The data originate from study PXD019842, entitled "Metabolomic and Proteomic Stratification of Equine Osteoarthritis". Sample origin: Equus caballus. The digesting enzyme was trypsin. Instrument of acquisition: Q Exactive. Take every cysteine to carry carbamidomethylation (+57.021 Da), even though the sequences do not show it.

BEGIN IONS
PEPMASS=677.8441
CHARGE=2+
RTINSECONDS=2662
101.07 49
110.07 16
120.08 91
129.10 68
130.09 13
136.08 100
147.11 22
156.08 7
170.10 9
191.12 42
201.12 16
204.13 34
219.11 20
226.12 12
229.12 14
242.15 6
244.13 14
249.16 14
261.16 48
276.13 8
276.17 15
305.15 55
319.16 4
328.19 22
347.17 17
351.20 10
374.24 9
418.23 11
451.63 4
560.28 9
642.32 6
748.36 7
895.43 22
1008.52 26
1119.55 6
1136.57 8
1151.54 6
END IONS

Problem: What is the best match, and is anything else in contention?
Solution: AFQLFDRTGDGK (secure, 99%)

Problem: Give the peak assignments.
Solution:
120.08  imm F
129.10  y1-H2O
101.07  imm Q
191.12  a2
204.13  y2
1008.52  y9
147.11  y1
895.43  y8
219.11  b2
347.17  b3
130.09  y1-NH3
560.28  y10-NH3(2+)
1136.57  y10
748.36  y7
1151.54  b10
1119.55  y10-NH3
642.32  y11(2+)
319.16  y3